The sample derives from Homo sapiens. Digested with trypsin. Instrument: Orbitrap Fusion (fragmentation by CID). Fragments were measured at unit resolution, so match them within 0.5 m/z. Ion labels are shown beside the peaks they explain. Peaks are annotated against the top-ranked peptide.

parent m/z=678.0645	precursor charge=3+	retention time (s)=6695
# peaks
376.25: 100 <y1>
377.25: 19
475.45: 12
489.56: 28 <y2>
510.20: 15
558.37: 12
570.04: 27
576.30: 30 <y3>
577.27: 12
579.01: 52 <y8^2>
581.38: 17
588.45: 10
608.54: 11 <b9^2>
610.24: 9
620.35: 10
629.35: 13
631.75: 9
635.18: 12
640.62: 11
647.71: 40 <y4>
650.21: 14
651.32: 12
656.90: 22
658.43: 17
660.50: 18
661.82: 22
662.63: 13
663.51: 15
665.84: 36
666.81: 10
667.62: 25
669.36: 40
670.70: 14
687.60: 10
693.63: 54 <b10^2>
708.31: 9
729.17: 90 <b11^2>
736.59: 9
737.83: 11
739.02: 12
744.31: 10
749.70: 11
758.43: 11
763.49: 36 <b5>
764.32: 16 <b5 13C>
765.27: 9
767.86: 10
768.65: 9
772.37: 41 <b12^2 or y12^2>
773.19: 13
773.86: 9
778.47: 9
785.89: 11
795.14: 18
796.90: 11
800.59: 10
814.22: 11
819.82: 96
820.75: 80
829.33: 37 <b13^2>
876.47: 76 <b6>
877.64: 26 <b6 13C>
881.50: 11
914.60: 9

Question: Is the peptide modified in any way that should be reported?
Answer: Reportable modification: yes; a TMT 6/10/11-plex tag on the N-terminus, oxidation on M1, acetylation on K10 and a TMT 6/10/11-plex tag on K14.

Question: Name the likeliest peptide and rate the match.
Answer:
#1 [+229.1629]-M[+15.9949]ISDAIPELK[+42.0106]ASIK[+229.1629] [near certain]

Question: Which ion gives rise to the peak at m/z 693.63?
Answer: Peak at m/z 693.63, assigned b10^2: the first 10 residues (MISDAIPELK), charge 2+.

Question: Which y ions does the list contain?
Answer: y1, y2, y3, y4 and y8.

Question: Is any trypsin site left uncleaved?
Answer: Missed cleavages: none.